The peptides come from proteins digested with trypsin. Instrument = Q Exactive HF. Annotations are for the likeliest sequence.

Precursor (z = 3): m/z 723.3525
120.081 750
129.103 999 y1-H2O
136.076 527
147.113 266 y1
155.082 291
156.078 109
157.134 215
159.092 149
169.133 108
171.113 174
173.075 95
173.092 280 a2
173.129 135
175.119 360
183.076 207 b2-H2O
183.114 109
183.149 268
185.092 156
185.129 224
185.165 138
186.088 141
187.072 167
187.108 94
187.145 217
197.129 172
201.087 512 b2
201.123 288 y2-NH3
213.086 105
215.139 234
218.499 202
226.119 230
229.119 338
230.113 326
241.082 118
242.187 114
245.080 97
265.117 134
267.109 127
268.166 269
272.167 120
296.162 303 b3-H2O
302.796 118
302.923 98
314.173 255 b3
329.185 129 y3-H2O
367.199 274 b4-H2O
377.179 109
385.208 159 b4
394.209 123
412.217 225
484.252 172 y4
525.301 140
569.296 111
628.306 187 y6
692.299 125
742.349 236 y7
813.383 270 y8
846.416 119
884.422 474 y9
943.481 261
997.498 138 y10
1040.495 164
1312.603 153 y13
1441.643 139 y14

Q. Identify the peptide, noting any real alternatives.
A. EAIALTQEGEEIAANGSHEAK (prob. 99%)